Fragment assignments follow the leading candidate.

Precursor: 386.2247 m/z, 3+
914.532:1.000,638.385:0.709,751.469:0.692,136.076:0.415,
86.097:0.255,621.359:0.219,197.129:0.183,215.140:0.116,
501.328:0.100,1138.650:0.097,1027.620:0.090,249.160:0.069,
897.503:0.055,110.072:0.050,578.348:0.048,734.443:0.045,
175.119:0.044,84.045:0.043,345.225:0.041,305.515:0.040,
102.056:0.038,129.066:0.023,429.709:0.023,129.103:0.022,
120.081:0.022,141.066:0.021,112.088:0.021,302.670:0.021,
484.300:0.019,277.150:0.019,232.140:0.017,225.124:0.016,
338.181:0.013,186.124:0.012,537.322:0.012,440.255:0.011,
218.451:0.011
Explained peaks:
84.045	imm(E-H2O)
86.097	imm(L/I)
102.056	a(1)
110.072	imm(H)
112.088	imm(R-NH3)
136.076	imm(Y)
175.119	y(1)
215.140	a(2)
225.124	b(2)-H2O
232.140	y(2)
305.515	y(7) 3+
345.225	y(3)
484.300	y(4)-NH3
501.328	y(4)
621.359	y(5)-NH3
638.385	y(5)
734.443	y(6)-NH3
751.469	y(6)
897.503	y(7)-NH3
914.532	y(7)
1027.620	y(8)
Shortlist:
1) ELYIHRIGR, probability 99%
Mods: none
Monoisotopic mass: 1155.6513 Da
Cleavages seen: 8 of 8
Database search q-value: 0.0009
Precursor neutral mass: 1155.652 Da
Residues the ladder does not order: none

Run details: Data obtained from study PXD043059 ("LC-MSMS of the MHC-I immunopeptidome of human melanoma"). Sample origin: Homo sapiens. Experimental condition: extract: MHC class I immunoprecipitated peptides. The workflow contained no protease digestion step. Note that the instrument was orbitrap.